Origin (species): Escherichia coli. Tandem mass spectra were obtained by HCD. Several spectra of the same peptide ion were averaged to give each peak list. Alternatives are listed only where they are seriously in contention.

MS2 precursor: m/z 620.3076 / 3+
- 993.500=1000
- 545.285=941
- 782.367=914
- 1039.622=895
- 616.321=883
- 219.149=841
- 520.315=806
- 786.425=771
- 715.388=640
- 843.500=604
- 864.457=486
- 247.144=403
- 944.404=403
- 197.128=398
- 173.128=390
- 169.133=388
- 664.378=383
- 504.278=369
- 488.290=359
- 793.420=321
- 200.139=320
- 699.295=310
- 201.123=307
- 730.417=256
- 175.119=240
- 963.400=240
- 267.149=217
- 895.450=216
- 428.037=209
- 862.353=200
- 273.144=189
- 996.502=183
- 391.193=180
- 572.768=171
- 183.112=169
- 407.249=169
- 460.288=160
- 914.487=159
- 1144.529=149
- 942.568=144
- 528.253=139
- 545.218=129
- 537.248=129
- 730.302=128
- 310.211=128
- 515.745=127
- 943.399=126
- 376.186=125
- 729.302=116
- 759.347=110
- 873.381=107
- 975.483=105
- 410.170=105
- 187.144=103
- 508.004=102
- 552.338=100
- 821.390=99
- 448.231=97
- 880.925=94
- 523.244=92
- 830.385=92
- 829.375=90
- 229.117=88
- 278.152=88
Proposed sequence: VTEGKDEWQAVAPSWR, 0.99
Chemical formula: C83H123N23O26 | Calculated monoisotopic mass: 1857.9010 Da | Explained intensity: 29% | Source protein: Phenylalanine--tRNA ligase beta subunit (pheT, P07395) | Protein positions: 437-452 | Protein's organism: Escherichia coli | Residues whose order the peaks leave open: V1-T2, E3-E7, S14-W15
Identified fragments:
* 173.13 = a2
* 175.12 = y1
* 183.11 = b2-H2O
* 201.12 = b2
* 273.14 = y4(2+)
* 448.23 = y3
* 528.25 = y4-NH3
* 537.25 = b9(2+)
* 545.29 = y4
* 572.77 = b10(2+)
* 616.32 = y5
* 715.39 = y6
* 759.35 = b7
* 786.43 = y7
* 821.39 = y14-NH3(2+)
* 914.49 = y8
* 1144.53 = b10